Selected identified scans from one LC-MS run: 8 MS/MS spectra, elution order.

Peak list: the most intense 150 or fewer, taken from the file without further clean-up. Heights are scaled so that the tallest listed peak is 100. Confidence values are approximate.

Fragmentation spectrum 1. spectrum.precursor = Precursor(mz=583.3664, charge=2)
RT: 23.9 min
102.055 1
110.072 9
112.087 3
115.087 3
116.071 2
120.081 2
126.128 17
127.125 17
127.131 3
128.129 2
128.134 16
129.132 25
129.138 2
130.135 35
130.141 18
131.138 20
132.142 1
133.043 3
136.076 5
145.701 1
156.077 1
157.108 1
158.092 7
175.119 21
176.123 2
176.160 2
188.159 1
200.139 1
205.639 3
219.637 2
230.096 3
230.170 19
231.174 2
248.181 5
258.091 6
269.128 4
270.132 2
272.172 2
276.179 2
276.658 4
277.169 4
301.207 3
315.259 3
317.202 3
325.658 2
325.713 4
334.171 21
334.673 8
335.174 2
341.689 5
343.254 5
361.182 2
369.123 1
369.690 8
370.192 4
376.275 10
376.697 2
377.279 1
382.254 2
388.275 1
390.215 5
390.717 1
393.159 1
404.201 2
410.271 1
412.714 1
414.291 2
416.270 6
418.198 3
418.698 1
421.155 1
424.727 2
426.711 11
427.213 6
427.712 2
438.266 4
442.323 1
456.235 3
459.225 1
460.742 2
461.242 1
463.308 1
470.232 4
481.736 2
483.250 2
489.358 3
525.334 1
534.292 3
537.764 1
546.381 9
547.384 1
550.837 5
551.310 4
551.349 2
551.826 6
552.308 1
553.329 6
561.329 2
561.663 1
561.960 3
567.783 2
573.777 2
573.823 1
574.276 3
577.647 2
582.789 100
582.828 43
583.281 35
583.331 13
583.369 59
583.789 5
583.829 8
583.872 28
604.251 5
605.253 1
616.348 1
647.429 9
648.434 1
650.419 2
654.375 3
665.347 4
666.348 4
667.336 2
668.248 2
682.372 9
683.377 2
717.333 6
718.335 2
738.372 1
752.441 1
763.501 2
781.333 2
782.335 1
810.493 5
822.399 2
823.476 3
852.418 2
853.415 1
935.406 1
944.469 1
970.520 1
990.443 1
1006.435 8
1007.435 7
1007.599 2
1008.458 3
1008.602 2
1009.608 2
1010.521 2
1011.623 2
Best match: (+229.16)-LAHVIVER (firm)
Mass error: +0.1 ppm; Share of listed intensity explained: 38%; Bond coverage: 6 of 7; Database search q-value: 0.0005
Ions assigned:
precursor++ 583.369
tag reporter 130.135
precursor++ M+1 583.872
tag reporter 129.132
y1 175.119
tag reporter 131.138
intact tag 230.170
tag reporter 130.141
tag reporter 127.125
tag reporter 126.128
tag reporter 128.134
H immonium 110.072
y1-NH3 158.092
b1 343.254
b4++ 325.713
R-NH3 immonium 112.087
a1 315.259
y7 823.476
tag reporter 127.131
b5++ 382.254
b4 650.419
b2 414.291
tag reporter 129.138
b3 551.349
intact tag M+1 231.174
tag reporter 128.129
b5 763.501
y1 M+1 176.123
y6 752.441
E immonium 102.055
tag reporter M+1 132.142
y1-H2O 157.108
Probable co-eluting peptide: (+229.16)-AHNDANILC(+57.02)M(+15.99)GER/3 at m/z 582.62, with y3 361.182, b2 438.266, b3 552.308, b4 667.336, y5 668.248, b5 738.372, y6 781.333, b6 852.418, y8 1008.458

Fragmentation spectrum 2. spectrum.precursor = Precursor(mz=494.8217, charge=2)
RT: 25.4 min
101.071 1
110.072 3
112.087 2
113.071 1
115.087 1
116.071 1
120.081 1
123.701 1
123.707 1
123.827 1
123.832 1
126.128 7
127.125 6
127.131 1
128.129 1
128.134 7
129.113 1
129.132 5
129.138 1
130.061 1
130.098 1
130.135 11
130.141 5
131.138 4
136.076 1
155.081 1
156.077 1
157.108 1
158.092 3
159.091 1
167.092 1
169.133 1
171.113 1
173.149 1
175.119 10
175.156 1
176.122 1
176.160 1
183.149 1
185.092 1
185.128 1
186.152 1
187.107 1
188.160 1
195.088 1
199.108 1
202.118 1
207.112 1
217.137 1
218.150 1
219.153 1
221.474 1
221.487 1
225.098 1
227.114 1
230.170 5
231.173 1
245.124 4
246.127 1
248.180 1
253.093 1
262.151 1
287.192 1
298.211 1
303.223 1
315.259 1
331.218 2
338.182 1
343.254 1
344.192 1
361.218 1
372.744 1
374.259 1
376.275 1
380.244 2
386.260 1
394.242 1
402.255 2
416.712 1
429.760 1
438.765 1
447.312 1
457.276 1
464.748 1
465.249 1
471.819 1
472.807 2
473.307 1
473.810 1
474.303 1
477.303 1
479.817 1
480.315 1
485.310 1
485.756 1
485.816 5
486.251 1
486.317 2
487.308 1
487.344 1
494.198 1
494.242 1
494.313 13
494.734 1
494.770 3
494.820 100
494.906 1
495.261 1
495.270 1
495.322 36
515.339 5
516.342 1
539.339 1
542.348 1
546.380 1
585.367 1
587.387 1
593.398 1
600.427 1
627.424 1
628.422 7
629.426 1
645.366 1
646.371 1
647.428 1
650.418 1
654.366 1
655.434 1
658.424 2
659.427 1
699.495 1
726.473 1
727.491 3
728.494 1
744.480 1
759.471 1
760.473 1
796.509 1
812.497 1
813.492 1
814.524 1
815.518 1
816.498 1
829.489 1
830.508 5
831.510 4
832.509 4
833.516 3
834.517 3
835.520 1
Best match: (+229.16)-TAILVSR (firm)
Mass error: +0.9 ppm; Share of listed intensity explained: 64%; Bond coverage: 6 of 6; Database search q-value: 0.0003
Ions assigned:
precursor++ 494.820
tag reporter 130.135
y1 175.119
tag reporter 128.134
b4 628.422
tag reporter 126.128
tag reporter 127.125
precursor-H2O++ 485.816
intact tag 230.170
tag reporter 129.132
b3 515.339
tag reporter 130.141
tag reporter 131.138
y2-NH3 245.124
b5 727.491
y1-NH3 158.092
b2 402.255
precursor-H2O++ M+1 486.317
y6 658.424
b1 331.218
R-NH3 immonium 112.087
b4 M+1 629.426
b6 814.524
b5 M+1 728.494
a1 303.223
y4 474.303
y3-NH3 344.192
y2 262.151
b3 M+1 516.342
y5 587.387
tag reporter 129.138
tag reporter 127.131
tag reporter 128.129
y1-H2O 157.108
y3 361.218
y1 M+1 176.122
y6 M+1 659.427
a4 600.427
int(VS) 187.107
R immonium 129.113
a2 374.259
a5 699.495
a3 487.344
b6-H2O 796.509
y2-NH3 M+1 246.127
y4-NH3 457.276
int(AIL) 298.211
int(AI) 185.128
intact tag M+1 231.173
Probable co-eluting peptide: (+229.16)-LAGALASR/2 at m/z 494.31, with b4 542.348, y7 645.366, b5 655.434, b6 726.473

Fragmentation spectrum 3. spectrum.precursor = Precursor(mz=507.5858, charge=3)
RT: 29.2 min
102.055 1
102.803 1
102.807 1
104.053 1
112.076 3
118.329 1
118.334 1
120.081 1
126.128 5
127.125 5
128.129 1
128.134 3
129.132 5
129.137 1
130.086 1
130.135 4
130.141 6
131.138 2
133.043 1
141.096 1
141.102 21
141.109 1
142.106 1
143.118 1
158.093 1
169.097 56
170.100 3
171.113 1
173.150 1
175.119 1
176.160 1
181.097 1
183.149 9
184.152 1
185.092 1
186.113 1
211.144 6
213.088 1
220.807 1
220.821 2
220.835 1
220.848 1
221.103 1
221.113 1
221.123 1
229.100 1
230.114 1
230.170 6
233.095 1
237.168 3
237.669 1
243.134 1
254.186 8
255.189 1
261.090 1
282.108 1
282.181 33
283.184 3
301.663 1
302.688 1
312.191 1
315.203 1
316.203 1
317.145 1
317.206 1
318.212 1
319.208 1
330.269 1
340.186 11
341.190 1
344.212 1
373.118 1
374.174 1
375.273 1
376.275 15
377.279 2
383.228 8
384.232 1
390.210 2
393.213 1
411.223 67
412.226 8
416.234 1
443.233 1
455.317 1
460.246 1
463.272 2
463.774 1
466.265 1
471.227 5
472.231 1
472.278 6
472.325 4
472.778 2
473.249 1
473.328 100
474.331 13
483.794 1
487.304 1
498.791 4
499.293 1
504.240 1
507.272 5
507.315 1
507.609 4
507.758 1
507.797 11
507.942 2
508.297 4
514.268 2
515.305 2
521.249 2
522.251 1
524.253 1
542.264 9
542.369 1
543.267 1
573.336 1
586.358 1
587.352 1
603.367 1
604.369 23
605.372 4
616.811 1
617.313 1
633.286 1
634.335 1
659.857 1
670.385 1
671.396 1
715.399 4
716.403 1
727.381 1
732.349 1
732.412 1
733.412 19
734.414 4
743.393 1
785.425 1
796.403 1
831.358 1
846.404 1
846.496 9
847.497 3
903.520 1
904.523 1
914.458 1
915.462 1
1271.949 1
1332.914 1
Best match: (+229.16)-DAVPDC(+57.02)IMGTGR (good)
Mass error: +2.0 ppm; Share of listed intensity explained: 8%; Bond coverage: 7 of 11; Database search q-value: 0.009
Ions assigned:
intact tag 230.170
tag reporter 130.141
tag reporter 127.125
tag reporter 129.132
tag reporter 126.128
tag reporter 130.135
tag reporter 128.134
b3 515.305
tag reporter 131.138
y5 521.249
y4 390.210
y1 175.119
M immonium 104.053
b2 416.234
tag reporter 129.137
b5 727.381
y1-NH3 158.093
y5 M+1 522.251
tag reporter 128.129
y6-NH3 617.313
C(cam) immonium 133.043
y6 634.335
a3 487.304

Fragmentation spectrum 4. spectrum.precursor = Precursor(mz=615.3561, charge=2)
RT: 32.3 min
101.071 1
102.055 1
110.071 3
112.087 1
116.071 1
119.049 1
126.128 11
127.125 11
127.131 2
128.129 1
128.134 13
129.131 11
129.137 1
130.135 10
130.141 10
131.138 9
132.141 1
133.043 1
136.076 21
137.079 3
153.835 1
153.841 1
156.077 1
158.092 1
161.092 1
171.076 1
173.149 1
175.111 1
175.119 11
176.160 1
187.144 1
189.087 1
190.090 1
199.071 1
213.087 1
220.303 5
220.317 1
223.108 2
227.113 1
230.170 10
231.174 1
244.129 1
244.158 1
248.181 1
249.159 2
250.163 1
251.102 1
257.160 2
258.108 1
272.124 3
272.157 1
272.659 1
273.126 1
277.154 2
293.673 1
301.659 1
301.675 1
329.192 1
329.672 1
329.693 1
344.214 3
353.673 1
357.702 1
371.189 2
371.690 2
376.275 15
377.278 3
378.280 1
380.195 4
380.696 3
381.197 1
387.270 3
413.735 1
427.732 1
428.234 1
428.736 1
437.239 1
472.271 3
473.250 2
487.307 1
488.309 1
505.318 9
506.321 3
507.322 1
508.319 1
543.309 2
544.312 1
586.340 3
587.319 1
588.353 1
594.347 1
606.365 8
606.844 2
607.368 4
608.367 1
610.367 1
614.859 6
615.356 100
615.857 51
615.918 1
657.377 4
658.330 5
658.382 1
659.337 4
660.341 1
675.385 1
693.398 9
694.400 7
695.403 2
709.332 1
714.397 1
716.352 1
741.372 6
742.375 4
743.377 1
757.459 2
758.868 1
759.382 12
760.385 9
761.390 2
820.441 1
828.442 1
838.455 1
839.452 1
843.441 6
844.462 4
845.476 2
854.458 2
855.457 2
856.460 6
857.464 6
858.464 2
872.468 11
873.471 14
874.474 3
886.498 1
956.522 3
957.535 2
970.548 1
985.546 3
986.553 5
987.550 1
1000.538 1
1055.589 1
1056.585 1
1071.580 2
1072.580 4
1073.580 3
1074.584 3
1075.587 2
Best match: (+229.16)-NELQELVR (firm)
Mass error: -0.2 ppm; Share of listed intensity explained: 48%; Bond coverage: 7 of 7; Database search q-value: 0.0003
Ions assigned:
precursor++ 615.356
precursor++ M+1 615.857
tag reporter 128.134
y1 175.119
tag reporter 127.125
tag reporter 129.131
tag reporter 126.128
tag reporter 130.135
tag reporter 130.141
intact tag 230.170
tag reporter 131.138
b5 843.441
b6 956.522
b1 344.214
y3 387.270
b3 586.340
b2 473.250
precursor-NH3++ 606.844
y6 757.459
y2-NH3 257.160
tag reporter 127.131
b4 714.397
b7 1055.589
tag reporter 128.129
tag reporter 129.137
intact tag M+1 231.174
y7 886.498
R-NH3 immonium 112.087
y1-NH3 158.092
b7 M+1 1056.585
tag reporter M+1 132.141
Q immonium 101.071
E immonium 102.055

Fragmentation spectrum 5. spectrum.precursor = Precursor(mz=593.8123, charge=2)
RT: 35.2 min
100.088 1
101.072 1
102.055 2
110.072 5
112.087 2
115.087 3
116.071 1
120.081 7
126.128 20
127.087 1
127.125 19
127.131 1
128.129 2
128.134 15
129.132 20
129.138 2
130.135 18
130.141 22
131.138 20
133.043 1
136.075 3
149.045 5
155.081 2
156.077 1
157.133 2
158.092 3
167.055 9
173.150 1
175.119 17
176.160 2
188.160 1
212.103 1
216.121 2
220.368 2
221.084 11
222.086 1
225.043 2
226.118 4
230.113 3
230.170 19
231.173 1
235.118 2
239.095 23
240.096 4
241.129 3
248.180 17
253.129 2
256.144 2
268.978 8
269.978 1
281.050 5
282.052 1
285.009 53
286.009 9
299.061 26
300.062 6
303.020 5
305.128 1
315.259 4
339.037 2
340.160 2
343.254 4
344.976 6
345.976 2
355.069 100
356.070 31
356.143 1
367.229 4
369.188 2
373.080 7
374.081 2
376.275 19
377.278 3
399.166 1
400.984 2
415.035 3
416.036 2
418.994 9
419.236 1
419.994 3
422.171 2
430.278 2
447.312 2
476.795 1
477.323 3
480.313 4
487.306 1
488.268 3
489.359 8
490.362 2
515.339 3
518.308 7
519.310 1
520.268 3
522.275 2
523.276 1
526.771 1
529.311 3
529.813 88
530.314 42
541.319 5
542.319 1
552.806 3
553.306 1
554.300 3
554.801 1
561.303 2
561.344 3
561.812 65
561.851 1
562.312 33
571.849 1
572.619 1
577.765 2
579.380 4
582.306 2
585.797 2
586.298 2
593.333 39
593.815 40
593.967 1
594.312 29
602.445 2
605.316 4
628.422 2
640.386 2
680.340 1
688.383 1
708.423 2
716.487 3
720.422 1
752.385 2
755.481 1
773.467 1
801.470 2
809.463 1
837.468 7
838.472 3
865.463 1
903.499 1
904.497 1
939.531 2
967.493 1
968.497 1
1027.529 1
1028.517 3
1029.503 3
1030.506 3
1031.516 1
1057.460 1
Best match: (+229.16)-LM(+15.99)DFIM(+15.99)R (good)
Mass error: +1.0 ppm; Share of listed intensity explained: 36%; Bond coverage: 5 of 6; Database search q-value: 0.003
Ions assigned:
precursor-CH4SO++ 561.812
precursor++ 593.815
precursor-CH4SO++ M+1 562.312
precursor++ M+1 594.312
tag reporter 130.141
tag reporter 126.128
tag reporter 131.138
tag reporter 129.132
intact tag 230.170
tag reporter 127.125
tag reporter 130.135
y1 175.119
tag reporter 128.134
F immonium 120.081
y4-CH4SO 518.308
a5 837.468
b3-CH4SO 541.319
b3 605.316
a1 315.259
b1 343.254
y1-NH3 158.092
a5 M+1 838.472
y4 582.306
b5-CH4SO 801.470
b4 752.385
tag reporter 129.138
tag reporter 128.129
R-NH3 immonium 112.087
y4-CH4SO M+1 519.310
intact tag M+1 231.173
tag reporter 127.131
y2-NH3 305.128
b3-CH4SO M+1 542.319
b5 865.463
b4-CH4SO 688.383

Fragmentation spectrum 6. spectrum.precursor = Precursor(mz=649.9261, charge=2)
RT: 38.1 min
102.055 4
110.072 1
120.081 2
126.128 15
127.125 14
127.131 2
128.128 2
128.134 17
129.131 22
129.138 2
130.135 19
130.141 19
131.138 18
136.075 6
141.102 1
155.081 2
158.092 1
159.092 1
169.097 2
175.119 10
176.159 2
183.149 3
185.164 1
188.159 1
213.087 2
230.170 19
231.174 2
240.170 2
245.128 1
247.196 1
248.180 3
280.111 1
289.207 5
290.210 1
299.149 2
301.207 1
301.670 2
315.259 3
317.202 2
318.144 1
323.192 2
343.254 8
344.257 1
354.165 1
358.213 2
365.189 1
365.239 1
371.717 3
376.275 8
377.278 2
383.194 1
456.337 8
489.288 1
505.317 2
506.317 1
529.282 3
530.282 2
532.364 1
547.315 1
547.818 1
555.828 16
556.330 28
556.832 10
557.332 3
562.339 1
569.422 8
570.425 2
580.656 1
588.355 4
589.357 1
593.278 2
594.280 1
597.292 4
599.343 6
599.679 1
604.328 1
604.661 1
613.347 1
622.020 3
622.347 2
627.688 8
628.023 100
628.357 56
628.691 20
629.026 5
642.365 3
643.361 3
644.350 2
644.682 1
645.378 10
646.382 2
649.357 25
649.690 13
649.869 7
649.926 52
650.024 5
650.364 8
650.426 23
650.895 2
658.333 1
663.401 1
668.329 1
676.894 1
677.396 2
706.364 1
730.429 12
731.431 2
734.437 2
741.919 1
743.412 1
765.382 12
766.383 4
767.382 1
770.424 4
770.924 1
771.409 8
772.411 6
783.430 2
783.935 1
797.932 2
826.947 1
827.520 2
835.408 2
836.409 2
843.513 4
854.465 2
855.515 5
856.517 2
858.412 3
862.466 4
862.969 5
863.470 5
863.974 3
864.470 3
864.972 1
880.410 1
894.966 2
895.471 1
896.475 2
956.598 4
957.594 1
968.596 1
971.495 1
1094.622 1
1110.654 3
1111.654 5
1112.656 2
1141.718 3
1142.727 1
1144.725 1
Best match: (+229.16)-IILPQEK(+229.16) (good)
Mass error: +0.1 ppm; Share of listed intensity explained: 34%; Bond coverage: 5 of 6; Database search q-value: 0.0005
Ions assigned:
precursor++ 649.926
precursor++ M+1 650.426
tag reporter 129.131
intact tag 230.170
tag reporter 130.135
tag reporter 130.141
tag reporter 131.138
tag reporter 128.134
tag reporter 126.128
tag reporter 127.125
y4 730.429
b3 569.422
b2 456.337
y1 376.275
b1 343.254
y5 843.513
y6 956.598
E immonium 102.055
a1 315.259
tag reporter 129.138
y4 M+1 731.431
intact tag M+1 231.174
tag reporter 128.128
y1 M+1 377.278
tag reporter 127.131
b3 M+1 570.425
y2 505.317
b1 M+1 344.257
y6 M+1 957.594

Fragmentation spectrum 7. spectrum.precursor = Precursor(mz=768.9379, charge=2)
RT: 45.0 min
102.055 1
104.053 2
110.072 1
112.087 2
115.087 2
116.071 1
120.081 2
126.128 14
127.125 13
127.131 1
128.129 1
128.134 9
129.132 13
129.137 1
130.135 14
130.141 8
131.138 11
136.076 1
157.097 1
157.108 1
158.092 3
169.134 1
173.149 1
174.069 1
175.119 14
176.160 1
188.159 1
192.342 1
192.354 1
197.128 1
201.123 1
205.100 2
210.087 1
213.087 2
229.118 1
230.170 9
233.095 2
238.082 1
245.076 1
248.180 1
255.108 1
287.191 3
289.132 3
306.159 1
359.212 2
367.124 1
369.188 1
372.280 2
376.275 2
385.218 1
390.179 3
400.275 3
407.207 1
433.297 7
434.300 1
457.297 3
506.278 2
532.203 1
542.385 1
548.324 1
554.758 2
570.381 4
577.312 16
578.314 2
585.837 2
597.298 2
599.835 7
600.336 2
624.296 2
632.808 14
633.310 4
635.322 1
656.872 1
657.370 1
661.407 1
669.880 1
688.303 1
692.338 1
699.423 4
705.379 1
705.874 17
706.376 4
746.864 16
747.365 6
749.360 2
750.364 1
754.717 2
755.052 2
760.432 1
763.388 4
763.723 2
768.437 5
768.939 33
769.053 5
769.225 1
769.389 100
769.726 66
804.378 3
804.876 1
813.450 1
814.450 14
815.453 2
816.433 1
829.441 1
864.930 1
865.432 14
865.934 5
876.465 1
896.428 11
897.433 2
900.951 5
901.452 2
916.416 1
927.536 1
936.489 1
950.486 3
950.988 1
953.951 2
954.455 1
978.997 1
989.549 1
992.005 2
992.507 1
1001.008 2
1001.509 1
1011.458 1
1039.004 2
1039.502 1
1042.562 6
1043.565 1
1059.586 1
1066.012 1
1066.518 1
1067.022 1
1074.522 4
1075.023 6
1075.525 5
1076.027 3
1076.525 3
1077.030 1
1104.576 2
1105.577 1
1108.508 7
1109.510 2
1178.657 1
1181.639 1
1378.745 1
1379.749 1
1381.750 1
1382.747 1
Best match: (+229.16)-EFEQLLDGK(+229.16) (good)
Mass error: +0.7 ppm; Share of listed intensity explained: 24%; Bond coverage: 8 of 8; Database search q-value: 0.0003
Ions assigned:
precursor++ 768.939
tag reporter 130.135
tag reporter 126.128
tag reporter 129.132
tag reporter 127.125
tag reporter 131.138
intact tag 230.170
tag reporter 128.134
tag reporter 130.141
y2 433.297
b4 763.388
b7 1104.576
y1 376.275
b1 359.212
F immonium 120.081
b2 506.278
y3 548.324
b3 635.322
y4 661.407
b5 876.465
tag reporter 128.129
b7 M+1 1105.577
tag reporter 127.131
E immonium 102.055
y2 M+1 434.300
tag reporter 129.137
b6 989.549
y8 1178.657

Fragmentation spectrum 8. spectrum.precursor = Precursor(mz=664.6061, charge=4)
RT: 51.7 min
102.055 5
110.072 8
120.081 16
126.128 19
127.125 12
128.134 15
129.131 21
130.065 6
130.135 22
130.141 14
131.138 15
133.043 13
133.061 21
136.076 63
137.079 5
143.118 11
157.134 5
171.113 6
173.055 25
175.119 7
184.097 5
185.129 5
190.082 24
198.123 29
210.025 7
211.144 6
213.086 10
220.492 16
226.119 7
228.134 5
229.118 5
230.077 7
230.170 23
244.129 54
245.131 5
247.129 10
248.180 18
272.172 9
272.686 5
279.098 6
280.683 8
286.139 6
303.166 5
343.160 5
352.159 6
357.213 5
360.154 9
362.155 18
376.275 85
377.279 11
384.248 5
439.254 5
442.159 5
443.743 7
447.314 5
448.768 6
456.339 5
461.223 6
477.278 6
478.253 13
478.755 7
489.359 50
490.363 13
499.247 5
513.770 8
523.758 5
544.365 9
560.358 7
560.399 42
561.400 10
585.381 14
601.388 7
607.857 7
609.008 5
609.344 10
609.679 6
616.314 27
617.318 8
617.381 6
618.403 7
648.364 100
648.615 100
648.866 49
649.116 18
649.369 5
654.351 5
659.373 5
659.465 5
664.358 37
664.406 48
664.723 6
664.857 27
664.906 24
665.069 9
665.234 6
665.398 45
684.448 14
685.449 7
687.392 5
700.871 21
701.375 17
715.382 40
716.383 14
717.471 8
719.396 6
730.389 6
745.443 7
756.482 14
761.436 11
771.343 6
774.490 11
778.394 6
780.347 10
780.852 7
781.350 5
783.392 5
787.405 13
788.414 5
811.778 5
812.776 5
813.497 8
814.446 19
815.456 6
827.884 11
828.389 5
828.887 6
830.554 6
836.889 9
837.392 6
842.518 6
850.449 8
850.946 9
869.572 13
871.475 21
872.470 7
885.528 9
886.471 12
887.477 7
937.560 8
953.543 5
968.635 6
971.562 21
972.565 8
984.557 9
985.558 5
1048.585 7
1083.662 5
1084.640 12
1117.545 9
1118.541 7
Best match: (+229.16)-EGAEVVGIDNLNDYYDVALK(+229.16) (firm)
Mass error: +4.1 ppm; Share of listed intensity explained: 31%; Bond coverage: 11 of 19; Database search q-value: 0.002
Ions assigned:
y1 376.275
Y immonium 136.076
y2 489.359
y3 560.399
b5 715.382
b4 616.314
intact tag 230.170
tag reporter 130.135
b7 871.475
tag reporter 129.131
tag reporter 126.128
b6 814.446
tag reporter 128.134
tag reporter 131.138
b5 M+1 716.383
tag reporter 130.141
y5-H2O 756.482
y2 M+1 490.363
tag reporter 127.125
y5 774.490
y1 M+1 377.279
y3 M+1 561.400
b8 984.557
y6 937.560
b4 M+1 617.318
b7 M+1 872.470
b6 M+1 815.456
int(GID) 286.139
y4 659.465
b8 M+1 985.558
int(IDN) 343.160
E immonium 102.055
Y immonium M+1 137.079
int(DYY) 442.159

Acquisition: The sample material stems from Oceanidesulfovibrio marinus. Conditions of this sample: run type: fraction series; strain: CS1; material: cells. Cleavage enzyme: trypsin. The peptide ions were fragmented by HCD; the mass spectrometer was Q Exactive Plus.